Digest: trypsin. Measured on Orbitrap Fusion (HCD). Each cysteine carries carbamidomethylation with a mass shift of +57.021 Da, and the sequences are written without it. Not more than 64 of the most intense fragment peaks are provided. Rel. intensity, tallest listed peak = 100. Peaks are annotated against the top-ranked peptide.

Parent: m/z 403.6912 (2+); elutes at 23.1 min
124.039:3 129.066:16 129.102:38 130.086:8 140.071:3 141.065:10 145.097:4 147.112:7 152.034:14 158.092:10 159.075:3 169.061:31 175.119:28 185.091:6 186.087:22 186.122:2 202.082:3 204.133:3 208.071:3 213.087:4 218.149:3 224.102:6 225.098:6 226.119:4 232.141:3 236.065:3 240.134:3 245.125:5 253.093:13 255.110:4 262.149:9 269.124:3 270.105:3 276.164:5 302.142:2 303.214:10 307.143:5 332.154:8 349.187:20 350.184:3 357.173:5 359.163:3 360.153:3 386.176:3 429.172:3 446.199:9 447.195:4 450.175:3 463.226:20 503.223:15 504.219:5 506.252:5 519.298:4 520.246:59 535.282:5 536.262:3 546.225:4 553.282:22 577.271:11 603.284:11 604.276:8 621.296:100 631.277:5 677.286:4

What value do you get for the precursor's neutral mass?
The expression (m/z − 1.00728) × 2 evaluates to 805.368 Da.

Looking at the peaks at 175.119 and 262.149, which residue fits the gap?
For a gap of 87.030, the match is serine (S), with residue mass 87.032.

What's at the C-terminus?
R, arginine.

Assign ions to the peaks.
141.065 = int. TG-H2O, 158.092 = a2, 159.075 = int. TG, 169.061 = b2-NH3, 175.119 = y1, 186.087 = b2, 202.082 = int. NS, 245.125 = y2-NH3, 262.149 = y2, 269.124 = b3-H2O, 270.105 = b3-NH3, 332.154 = y3-NH3, 360.153 = int. TGNS, 446.199 = y4-NH3, 463.226 = y4, 503.223 = y5-NH3, 520.246 = y5, 603.284 = y6-H2O, 621.296 = y6

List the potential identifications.
GQTGNSSR [99%]

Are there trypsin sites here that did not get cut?
None.

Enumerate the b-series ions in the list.
b2.

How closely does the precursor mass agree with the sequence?
theoretical_mz=403.6912; error=0.0 ppm.

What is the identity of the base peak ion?
The peak at m/z 621.296 is assigned to y6, which represents the last 6 residues (TGNSSR), charge 1+.